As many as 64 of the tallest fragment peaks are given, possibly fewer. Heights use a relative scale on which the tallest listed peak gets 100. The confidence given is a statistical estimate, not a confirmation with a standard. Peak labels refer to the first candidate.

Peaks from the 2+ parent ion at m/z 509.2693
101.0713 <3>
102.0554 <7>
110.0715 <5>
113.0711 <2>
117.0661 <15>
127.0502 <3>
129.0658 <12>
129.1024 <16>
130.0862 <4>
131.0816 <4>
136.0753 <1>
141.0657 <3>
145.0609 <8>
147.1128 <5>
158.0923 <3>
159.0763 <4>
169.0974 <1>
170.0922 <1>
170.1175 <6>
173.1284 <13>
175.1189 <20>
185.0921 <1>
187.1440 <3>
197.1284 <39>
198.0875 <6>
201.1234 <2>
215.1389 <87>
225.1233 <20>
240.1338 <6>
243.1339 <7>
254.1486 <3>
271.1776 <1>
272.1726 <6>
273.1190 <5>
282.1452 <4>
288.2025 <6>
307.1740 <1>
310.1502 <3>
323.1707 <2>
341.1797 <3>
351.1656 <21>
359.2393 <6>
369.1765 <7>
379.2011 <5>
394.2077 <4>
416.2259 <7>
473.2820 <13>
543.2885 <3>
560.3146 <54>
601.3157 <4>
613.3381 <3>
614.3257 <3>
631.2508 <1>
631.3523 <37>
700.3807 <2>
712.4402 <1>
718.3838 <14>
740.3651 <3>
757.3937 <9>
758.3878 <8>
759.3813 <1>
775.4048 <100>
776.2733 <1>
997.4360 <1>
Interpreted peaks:
y1: 175.1189
y2: 288.2025
y3: 359.2393
y4: 473.2820
y5: 560.3146
y6: 631.3523
y7: 718.3838
y8: 775.4048
b2: 243.1339
y1-NH3: 158.0923
y2-NH3: 271.1776
y5-NH3: 543.2885
y6-H2O: 613.3381
y6-NH3: 614.3257
y6-H2O++: 307.1740
y8-H2O: 757.3937
y8-H2O++: 379.2011
b2-H2O: 225.1233
b3-H2O: 282.1452
b4-H2O: 369.1765
a1: 102.0554
a2: 215.1389
internal GS-CO: 117.0661
internal GS-H2O: 127.0502
internal SA-CO: 131.0816
internal SA-H2O: 141.0657
internal GS: 145.0609
internal SA: 159.0763
internal ASN: 273.1190
First choice: EIGSASNALR
Reliability: 0.99
Formula: C41H72N14O16 | Intensity explained: 70% | Bonds covered: 8 of 9 | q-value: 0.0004 | Source protein: U1 small nuclear ribonucleoprotein A (snf, P43332) | Position in protein: 58-67 | Species: Drosophila melanogaster

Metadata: Species of origin: Drosophila melanogaster. The proteins had been digested by trypsin. Mass spectrometer: Q Exactive. Fragmentation method: HCD.